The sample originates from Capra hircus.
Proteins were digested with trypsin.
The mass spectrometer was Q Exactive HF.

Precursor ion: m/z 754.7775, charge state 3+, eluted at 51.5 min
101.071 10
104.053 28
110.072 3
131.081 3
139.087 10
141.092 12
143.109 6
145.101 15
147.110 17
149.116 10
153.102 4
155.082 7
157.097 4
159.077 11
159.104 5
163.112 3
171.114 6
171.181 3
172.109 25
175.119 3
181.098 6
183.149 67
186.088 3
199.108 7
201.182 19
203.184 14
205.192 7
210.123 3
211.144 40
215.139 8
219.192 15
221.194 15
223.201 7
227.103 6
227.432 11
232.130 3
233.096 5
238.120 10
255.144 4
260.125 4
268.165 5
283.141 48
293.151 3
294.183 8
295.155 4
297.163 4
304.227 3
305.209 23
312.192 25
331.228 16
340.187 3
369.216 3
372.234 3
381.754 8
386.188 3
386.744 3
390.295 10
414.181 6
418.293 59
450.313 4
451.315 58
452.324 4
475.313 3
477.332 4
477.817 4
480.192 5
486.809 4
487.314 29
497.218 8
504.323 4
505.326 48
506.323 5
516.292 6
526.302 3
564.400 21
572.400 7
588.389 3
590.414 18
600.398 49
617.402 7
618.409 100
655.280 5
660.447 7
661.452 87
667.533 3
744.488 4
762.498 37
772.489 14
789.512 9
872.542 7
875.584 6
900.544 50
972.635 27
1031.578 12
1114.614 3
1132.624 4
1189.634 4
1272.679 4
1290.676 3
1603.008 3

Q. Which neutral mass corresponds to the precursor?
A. Neutral mass: 2261.311 Da; formula: (m/z − 1.00728) × 3.

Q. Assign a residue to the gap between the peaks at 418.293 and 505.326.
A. Subtraction gives 87.033, which matches the residue mass of serine (S) (87.032).

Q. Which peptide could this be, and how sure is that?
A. (+304.21)-ISLPGQMTGTPITPLK(+304.21) (high, 99%)

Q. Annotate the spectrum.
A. y1 +K(+304.21) at 451.315, y2 +L at 564.400, y3 +P at 661.452, y3(2+) at 331.228, y4 +T at 762.498, y4(2+) at 381.754, y5 +I at 875.584, y6 +P at 972.635, b1 +(+304.21)-I at 418.293, b2 +S at 505.326, b3 +L at 618.409, b5 +PG at 772.489, b6 +Q at 900.544, b7 +M at 1031.578, b8 +T at 1132.624, b9 +G at 1189.634, b10 +T at 1290.676, y4-H2O at 744.488, y6-H2O(2+) at 477.817, b2-H2O at 487.314, b3-H2O at 600.398, b8-H2O at 1114.614, b10-H2O at 1272.679, a1 at 390.295, a2 at 477.332, a3 at 590.414, a6 at 872.542, internal TG-CO at 131.081, internal PG at 155.082, internal TG at 159.077, internal TP-H2O at 181.098, internal LP-CO at 183.149, internal GQ at 186.088, internal TP at 199.108, internal LP at 211.144, internal IT at 215.139, internal MT at 233.096, internal TGT at 260.125, internal LPG at 268.165, internal PGQ at 283.141, internal TPI at 312.192, internal PGQM at 414.181, Q immonium at 101.071, M immonium at 104.053, tag ion at 305.209

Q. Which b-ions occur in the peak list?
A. b1, b2, b3, b5, b6, b7, b8, b9 and b10.

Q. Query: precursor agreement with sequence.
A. m/z calculated: 754.7832. Resulting error: -7.6 ppm.

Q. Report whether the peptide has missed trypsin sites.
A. Zero missed sites.

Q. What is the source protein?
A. PDZ GRASP-type domain-containing protein (A0A8C2NER9), residues 225 to 240; number of other genes with the same peptide: 4.